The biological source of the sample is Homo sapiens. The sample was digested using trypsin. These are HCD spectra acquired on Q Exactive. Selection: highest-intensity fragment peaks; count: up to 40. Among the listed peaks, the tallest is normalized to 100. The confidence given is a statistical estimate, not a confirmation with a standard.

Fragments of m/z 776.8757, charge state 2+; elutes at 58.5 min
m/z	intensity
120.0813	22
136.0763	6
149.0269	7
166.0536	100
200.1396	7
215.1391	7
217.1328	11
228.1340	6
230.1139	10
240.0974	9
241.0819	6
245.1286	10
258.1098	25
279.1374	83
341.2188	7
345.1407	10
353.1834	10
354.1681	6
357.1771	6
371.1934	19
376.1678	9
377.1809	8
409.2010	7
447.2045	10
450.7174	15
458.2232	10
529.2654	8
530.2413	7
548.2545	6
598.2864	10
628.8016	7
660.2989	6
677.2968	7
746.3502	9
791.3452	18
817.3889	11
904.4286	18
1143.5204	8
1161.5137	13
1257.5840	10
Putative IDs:
  QELPFMATENIIM[+15.9949] | 0.99
Modifications: oxidation on M13 | Molecular formula: C68H109N15O22S2 | Matched intensity: 81% | Backbone bonds with an ion: 7 of 12 | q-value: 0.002 | Organism: Homo sapiens | Observed mass: 1551.737 Da | Termini: one end was not made by the enzyme | Stretches of unproven order: Q1-E2, P4-M6, T8-N10
Explained peaks:
ion	m/z
imm(F)	120.0813
y1	166.0536
int(NI-CO)	200.1396
y2-CH4SO	215.1391
int(PF-CO)	217.1328
int(NI)	228.1340
a2	230.1139
b2-H2O	240.0974
b2-NH3	241.0819
int(PF)	245.1286
b2	258.1098
y2	279.1374
int(NII)	341.2188
int(TEN)	345.1407
b3-H2O	353.1834
b3-NH3	354.1681
int(ENI)	357.1771
b3	371.1934
int(PFM)	376.1678
int(PFMA)	447.2045
int(TENI)	458.2232
int(PFMAT)	548.2545
b5-NH3	598.2864
int(PFMATE)	677.2968
b6	746.3502
b7	817.3889
b10-H2O	1143.5204
b10	1161.5137
b11-NH3	1257.5840